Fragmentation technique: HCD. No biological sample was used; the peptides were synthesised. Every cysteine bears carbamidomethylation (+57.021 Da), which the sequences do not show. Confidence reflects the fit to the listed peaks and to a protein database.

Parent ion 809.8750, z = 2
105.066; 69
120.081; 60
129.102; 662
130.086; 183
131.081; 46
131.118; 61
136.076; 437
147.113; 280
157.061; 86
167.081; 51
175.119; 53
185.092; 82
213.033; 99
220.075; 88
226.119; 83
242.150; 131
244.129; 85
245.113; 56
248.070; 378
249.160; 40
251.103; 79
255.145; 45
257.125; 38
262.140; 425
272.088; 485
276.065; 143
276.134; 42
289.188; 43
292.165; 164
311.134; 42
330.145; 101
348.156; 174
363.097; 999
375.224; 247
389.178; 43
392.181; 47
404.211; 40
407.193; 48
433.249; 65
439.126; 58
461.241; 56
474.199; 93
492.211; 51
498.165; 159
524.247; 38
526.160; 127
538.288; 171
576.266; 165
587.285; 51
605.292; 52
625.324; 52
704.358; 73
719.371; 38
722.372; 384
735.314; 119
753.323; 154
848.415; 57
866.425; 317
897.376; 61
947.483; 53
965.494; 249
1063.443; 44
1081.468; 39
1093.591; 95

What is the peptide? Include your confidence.
SCDYKVGSPSYLDK, very strong

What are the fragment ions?
129.102: y1-H2O, 130.086: y1-NH3, 136.076: Imm-Y, 147.113: y1, 167.081: int SP-H2O, 185.092: int SP, 220.075: a2, 244.129: y2-H2O, 245.113: y2-NH3, 248.070: b2, 251.103: int SY, 262.140: y2, 276.065: int CD, 292.165: int YK, 330.145: int PSY-H2O, 348.156: int PSY, 363.097: b3, 375.224: y3, 392.181: int YLD, 407.193: int DYK, 439.126: int CDY, 461.241: int PSYL, 498.165: a4, 526.160: b4, 538.288: y4, 576.266: int PSYLD, 625.324: y5, 704.358: y6-H2O, 722.372: y6, 735.314: b6-H2O, 753.323: b6, 848.415: y8-H2O, 866.425: y8, 897.376: b8, 947.483: y9-H2O, 965.494: y9, 1063.443: b10-H2O, 1081.468: b10, 1093.591: y10

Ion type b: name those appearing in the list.
b2, b3, b4, b6, b8 and b10.

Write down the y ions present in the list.
y1, y2, y3, y4, y5, y6, y8, y9 and y10.